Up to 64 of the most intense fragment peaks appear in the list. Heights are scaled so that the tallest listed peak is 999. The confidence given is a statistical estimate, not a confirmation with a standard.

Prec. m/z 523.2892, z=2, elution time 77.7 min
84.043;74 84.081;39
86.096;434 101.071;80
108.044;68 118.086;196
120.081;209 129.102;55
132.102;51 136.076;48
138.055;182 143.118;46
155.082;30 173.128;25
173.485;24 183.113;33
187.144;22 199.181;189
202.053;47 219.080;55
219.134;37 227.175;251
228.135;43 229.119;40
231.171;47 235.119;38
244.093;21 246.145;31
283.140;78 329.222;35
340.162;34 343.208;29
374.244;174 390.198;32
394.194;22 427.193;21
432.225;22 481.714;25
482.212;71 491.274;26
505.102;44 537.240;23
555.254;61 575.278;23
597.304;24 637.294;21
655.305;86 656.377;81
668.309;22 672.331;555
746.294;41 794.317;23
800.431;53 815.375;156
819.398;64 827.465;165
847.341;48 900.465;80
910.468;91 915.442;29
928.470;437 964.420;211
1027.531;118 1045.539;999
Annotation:
118.086,y1 +V
246.145,y2 +Q
390.198,y4 +GS
575.278,y6 +GQ
672.331,y7 +P
819.398,y8 +F
227.175,b2 +LL
374.244,b3 +F
656.377,b6 +PGQ
800.431,b8 +GS
228.135,y2-18
229.119,y2-17
655.305,y7-17
199.181,a2
283.140,int(PGQ)
340.162,int(PGQG)
427.193,int(PGQGS)
555.254,int(PGQGSQ)
86.096,imm L/I
101.071,imm Q
120.081,imm F
Top candidate: LLFPGQGSQV [near certain, 99%]
Calculated monoisotopic mass: 1044.5604 Da
Precursor error: +3.3 ppm
Intensity explained: 42%
Cleavages seen: 6 of 9
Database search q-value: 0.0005
From protein: Malonyl-CoA-acyl carrier protein transacylase, mitochondrial (MCAT, Q8IVS2)
Location: 65-74
Organism: Homo sapiens
Precursor neutral mass: 1044.564 Da

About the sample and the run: Organism of origin: Homo sapiens. Experimental condition: run type: fraction series; strain: SK-N-MC expressing HLA-A*02:01; material: cells; health: Ewing sarcoma; treatment: untreated; extract: HLA class I peptides (bb7.2 immunoprecipitation); fraction: 2. The peptides under study were measured in the absence of a protease digestion step. Spectra were acquired on Orbitrap Fusion.